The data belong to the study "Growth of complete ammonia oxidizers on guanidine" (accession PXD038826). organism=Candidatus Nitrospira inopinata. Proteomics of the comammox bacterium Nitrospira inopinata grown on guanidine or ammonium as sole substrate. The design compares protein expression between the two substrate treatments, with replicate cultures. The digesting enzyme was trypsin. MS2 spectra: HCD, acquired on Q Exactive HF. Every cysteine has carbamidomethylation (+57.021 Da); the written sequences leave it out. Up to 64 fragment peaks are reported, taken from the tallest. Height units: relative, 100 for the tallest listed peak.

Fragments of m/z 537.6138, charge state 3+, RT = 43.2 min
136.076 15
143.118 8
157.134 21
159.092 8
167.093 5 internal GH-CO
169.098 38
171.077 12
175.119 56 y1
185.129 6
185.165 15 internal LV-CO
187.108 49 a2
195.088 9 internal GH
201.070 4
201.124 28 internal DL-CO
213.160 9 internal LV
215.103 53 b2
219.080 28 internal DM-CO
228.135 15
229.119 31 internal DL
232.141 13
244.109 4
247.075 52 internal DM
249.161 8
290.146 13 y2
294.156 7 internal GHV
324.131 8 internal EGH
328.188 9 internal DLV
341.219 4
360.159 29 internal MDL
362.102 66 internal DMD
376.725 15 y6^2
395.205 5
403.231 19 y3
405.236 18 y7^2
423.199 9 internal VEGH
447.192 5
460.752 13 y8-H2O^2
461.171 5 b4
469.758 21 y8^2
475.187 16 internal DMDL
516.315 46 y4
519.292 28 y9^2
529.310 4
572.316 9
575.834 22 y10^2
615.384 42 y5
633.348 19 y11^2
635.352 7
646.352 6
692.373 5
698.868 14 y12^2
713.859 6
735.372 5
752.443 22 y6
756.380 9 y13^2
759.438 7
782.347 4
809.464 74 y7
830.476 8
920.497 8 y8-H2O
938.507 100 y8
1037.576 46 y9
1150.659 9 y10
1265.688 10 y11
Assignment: VDMDLVEGHVLIDR
Conf.: very strong, 99%
Mass error: +3.8 ppm | Taxon: Candidatus Nitrospira | Measured neutral mass: 1609.820 Da | Residues whose order the peaks leave open: none